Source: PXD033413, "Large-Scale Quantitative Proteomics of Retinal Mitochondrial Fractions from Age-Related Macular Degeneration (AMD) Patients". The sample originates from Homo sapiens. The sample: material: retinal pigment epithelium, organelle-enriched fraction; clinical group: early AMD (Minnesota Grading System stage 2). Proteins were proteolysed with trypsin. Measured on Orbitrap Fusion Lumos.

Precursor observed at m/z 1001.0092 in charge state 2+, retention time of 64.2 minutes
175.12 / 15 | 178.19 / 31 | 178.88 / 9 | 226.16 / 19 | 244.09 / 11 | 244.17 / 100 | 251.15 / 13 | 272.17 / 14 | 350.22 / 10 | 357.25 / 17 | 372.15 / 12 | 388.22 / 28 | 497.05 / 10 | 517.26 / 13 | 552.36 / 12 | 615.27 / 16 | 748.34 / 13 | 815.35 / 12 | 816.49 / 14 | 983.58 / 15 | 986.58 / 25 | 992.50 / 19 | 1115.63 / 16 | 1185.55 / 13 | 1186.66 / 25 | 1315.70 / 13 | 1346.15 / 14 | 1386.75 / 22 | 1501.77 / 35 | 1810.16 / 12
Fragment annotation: 244.17 (y2 +PK) | 357.25 (y3 +L) | 816.49 (y8) | 986.58 (y10 +GL) | 1115.63 (y11 +E) | 1186.66 (y12 +A) | 1315.70 (y13 +E) | 1386.75 (y14 +A) | 1501.77 (y15 +D) | 244.09 (b2 +DQ) | 372.15 (b3 +Q) | 615.27 (b5 +KD) | 815.35 (b7 +AE) | 1185.55 (b11) | 226.16 (y2-18) | 992.50 (precursor-17^2)
Candidates:
1. DQQKDAEAEGLSGTTLLPK	99%
Elemental formula: C84H141N23O33
Error: -1.2 ppm
Explained intensity: 64%
Cleavages seen: 11 of 18
Organism: Homo sapiens